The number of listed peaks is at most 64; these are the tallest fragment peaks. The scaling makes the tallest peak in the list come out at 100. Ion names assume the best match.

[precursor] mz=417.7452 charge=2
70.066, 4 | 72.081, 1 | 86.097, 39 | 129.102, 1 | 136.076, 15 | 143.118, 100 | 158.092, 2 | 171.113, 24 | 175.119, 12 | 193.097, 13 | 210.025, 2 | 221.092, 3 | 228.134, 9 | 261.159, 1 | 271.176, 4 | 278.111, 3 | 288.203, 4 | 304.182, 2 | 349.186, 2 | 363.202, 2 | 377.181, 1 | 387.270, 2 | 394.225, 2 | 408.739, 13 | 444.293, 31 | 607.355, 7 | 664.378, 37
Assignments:
immonium V: 72.081
immonium L/I: 86.097
immonium Y: 136.076
a2: 143.118
y1-NH3: 158.092
b2: 171.113
y1: 175.119
internal-GY-CO: 193.097
internal-GY: 221.092
b3: 228.134
y2-NH3: 271.176
internal-GYG: 278.111
y2: 288.203
y5^2: 304.182
internal-GYGV: 377.181
y3: 387.270
precursor-H2O^2: 408.739
y4: 444.293
y5: 607.355
y6: 664.378
Assignment: GLGYGVLR 0.99
Elemental formula: C38H63N11O10 | Theoretical neutral mass: 833.4759 Da | Backbone bonds with an ion: 6 of 7 | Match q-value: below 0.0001 | From protein: PvdL (pvdL, Q9I157) | Taxon: Pseudomonas aeruginosa | Precursor neutral mass: 833.476 Da

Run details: The sample analysed here came from Pseudomonas aeruginosa PAO1. The sample: strain: PAO1; material: cell lysate; medium: iron-starvation medium. Protease for the digest: trypsin. Mass spectrometer used: Q Exactive.